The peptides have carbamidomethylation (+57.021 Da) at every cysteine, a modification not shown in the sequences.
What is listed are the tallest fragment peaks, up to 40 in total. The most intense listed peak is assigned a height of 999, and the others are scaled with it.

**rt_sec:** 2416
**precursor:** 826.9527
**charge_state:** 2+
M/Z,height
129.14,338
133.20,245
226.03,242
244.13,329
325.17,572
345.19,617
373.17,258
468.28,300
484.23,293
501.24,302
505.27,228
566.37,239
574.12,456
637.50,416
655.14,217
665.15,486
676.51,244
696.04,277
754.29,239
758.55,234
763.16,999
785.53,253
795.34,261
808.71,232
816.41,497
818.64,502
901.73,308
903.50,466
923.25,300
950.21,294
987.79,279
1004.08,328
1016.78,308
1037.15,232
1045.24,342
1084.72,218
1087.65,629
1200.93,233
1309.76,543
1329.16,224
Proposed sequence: GAPVQIALSGEEKPTR (almost certain)
Modifications: none
Explained intensity: 45%
Observed mass: 1651.891 Da
Residues whose order the peaks leave open: G1-A2, G10-E12, P14-R16
Fragment assignments: 129.14 is b2; 226.03 is b3; 325.17 is b4; 373.17 is y3; 484.23 is y4-NH3; 501.24 is y4; 566.37 is b6; 637.50 is b7; 665.15 is y12^2+; 763.16 is y14^2+; 816.41 is y7; 903.50 is y8; 1016.78 is y9; 1087.65 is y10; 1200.93 is y11

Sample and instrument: Organism: Methylorubrum extorquens PA1. Peptides were generated by digestion with trypsin. Instrument = Orbitrap Fusion; fragmentation = HCD. Fragment tolerance: 0.5 m/z.